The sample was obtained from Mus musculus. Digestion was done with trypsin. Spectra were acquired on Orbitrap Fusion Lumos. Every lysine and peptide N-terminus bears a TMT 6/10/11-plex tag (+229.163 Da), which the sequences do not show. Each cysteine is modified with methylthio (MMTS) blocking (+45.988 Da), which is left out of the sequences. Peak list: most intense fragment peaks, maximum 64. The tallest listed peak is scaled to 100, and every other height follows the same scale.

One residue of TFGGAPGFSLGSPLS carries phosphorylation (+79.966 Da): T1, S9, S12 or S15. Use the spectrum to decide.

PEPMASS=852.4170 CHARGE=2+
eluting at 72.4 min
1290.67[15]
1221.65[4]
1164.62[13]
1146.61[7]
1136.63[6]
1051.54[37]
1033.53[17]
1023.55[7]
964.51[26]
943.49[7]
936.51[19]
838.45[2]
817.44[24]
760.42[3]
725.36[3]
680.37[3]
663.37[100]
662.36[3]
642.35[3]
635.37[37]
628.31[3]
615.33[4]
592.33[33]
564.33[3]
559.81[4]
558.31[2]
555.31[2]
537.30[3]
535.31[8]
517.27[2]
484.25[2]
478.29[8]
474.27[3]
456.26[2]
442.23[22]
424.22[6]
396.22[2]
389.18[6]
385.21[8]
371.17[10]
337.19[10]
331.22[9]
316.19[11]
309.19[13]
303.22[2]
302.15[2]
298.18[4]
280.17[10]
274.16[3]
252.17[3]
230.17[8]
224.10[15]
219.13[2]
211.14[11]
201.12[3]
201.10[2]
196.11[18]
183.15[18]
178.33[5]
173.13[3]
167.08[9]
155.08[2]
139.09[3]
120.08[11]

For b9 at 1051.54, b10 at 1164.62 and b11 at 1221.65, S12 gives a match and placement on S9 gives none. When tested against y2 at 219.13 and y3 at 316.19, the placement at S12 holds and the placement at S15 does not. When tested against b4 at 592.33, b5 at 663.37 and b9 at 1051.54, the placement at S12 holds and the placement at T1 does not. S12 carries the modification: TFGGAPGFSLGS[Phospho]PLS.

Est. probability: 0.99
Annotation:
219.13  y2 +LS
316.19  y3 +P
331.22  b1 +T
478.29  b2 +F
535.31  b3 +G
592.33  b4 +G
663.37  b5 +A
760.42  b6 +P
817.44  b7 +G
964.51  b8 +F
1051.54  b9 +S
1164.62  b10 +L
1221.65  b11 +G
201.12  y2-H2O
298.18  y3-H2O
385.21  y4-H3PO4
442.23  y5-H3PO4
555.31  y6-H3PO4
642.35  y7-H3PO4
943.49  y10-H3PO4
1033.53  b9-H2O
1146.61  b10-H2O
1290.67  b12-H3PO4
303.22  a1
564.33  a4
635.37  a5
936.51  a8
1023.55  a9
1136.63  a10
155.08  internal-PG
183.15  internal-PL-CO
211.14  internal-PL
302.15  internal-PGF
389.18  internal-PGFS
120.08  F immonium
230.17  whole tag